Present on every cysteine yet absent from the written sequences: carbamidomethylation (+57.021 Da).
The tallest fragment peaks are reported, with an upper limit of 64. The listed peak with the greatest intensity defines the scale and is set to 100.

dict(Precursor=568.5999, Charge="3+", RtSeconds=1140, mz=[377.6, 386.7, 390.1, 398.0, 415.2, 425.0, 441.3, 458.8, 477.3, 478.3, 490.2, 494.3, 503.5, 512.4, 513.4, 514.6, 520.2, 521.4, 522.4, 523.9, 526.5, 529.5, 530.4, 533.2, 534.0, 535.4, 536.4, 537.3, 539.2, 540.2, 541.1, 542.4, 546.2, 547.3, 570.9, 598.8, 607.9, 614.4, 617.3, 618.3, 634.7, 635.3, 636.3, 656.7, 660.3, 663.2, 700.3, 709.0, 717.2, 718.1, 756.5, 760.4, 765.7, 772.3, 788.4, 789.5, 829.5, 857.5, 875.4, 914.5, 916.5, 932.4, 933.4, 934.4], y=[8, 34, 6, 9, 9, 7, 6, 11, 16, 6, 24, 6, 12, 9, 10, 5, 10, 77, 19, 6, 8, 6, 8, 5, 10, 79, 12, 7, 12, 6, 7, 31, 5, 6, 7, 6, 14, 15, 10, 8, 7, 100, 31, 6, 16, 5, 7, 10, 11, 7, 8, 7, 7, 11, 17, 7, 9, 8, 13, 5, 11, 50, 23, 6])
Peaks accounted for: y12^3 or y7^2 = 386.7, y8^2 = 415.2, y9^2 = 458.8, y4 = 477.3, y4 M+1 = 478.3, b4 = 490.2, y10^2 = 494.3, b11^2 = 535.4, y5-18 = 546.2, y13^2 = 607.9, b13^2 = 614.4, y6-18 = 617.3, y6 = 635.3, y6 M+1 = 636.3, b6 = 660.3, y15^2 = 709.0, b7 = 717.2, y7 = 772.3, b8 = 788.4, b8 M+1 = 789.5, y8 = 829.5, b9 = 875.4, y9 = 916.5, b10 = 932.4, b10 M+1 = 933.4
Candidate sequences:
  MRSDGLGASGHASSTNR	0.99
PTMs: none | Theoretical neutral mass: 1702.7805 Da | Mass error: -1.6 ppm | Share of listed intensity explained: 58% | From protein: BTB/POZ domain-containing protein 8 (Btbd8, D3YUB6) | Protein's organism: Mus musculus | Measured neutral mass: 1702.778 Da | Order not shown by the fragments: M1-R2, S3-D4, G5-L6, A12-S13, S14-R17

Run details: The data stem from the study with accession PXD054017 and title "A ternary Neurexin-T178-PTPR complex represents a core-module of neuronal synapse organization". The study covers Mus musculus and Rattus norvegicus. Sample details: material: brain membrane fraction; genotype: NRX3 knockout; treatment: affinity purification with anti-NRX3; method: Orbitrap Elite, CID top10. Digestion enzyme: trypsin. Peptides were fragmented with CID. Fragments were measured at unit resolution, so match them within 0.5 m/z.